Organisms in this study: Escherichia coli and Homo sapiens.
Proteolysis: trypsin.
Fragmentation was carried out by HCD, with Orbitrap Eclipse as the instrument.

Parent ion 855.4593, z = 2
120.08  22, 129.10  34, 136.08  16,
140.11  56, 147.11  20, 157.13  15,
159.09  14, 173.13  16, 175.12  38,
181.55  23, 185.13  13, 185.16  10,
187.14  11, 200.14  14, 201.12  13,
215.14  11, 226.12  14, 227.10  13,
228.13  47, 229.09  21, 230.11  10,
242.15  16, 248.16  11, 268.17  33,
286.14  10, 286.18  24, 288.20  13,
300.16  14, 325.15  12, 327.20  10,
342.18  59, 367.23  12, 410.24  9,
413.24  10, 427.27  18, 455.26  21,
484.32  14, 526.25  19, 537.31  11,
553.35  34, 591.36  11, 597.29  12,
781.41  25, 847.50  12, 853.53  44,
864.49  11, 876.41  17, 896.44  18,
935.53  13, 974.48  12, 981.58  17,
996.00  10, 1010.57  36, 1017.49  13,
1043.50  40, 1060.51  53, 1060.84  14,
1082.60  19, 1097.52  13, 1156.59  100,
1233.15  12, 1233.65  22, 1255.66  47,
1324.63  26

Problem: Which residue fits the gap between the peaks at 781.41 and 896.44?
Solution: The match is aspartate (D): gap 115.03, residue mass 115.03.

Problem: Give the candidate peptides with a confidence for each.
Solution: LNNLVLFDK[Propionyl]ATYDK
Posterior probability: 90%

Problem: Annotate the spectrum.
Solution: {"147.11": "y1+", "526.25": "y4+", "597.29": "y5+", "781.41": "y6+", "896.44": "y7+", "1043.50": "y8+", "1156.59": "y9+", "1255.66": "y10+", "228.13": "b2+", "342.18": "b3+", "455.26": "b4+", "129.10": "y1-H2O+", "325.15": "b3-NH3+", "537.31": "b5-NH3+", "200.14": "a2+", "427.27": "a4+", "327.20": "internal NLV", "120.08": "F immonium", "136.08": "Y immonium"}

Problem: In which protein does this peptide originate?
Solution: Small ribosomal subunit protein eS25 (RPS25, P62851, Homo sapiens), residues 44 to 57.

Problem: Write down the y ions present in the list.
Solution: y1, y4, y5, y6, y7, y8, y9 and y10.

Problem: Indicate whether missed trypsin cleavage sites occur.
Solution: Count: 0.